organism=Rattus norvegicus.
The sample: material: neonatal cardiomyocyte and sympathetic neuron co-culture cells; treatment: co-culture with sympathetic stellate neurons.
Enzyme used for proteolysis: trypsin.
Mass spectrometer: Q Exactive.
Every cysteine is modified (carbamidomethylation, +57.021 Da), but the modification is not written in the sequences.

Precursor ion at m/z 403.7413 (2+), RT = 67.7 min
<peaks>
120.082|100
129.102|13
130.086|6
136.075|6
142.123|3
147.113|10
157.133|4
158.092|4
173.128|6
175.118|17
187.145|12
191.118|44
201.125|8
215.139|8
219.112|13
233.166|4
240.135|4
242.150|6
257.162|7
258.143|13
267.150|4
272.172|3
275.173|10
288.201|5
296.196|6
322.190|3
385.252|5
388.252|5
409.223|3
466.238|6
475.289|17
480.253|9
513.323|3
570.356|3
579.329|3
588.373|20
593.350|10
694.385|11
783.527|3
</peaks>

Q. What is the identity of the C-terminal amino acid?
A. That is lysine (K).

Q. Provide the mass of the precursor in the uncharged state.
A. It is 805.468 Da, since (m/z − 1.00728) × 2 gives that value.

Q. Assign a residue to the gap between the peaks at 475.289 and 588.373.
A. The gap is 113.084, which matches leucine or isoleucine (L/I), residue mass 113.084.

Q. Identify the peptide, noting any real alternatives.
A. AFLSLQK
Reliability: near certain, 99%

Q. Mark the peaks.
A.
120.082 immonium F
129.102 y1-H2O
130.086 y1-NH3
147.113 y1
173.128 internal-LS-CO
191.118 a2
201.125 internal-LS
219.112 b2
242.150 internal-LQ
257.162 y2-H2O
258.143 y2-NH3
275.173 y2
388.252 y3
475.289 y4
570.356 y5-H2O
588.373 y5

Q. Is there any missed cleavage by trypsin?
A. No site was missed.

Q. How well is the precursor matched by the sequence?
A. theoretical_mz=403.7422; error=-2.2 ppm.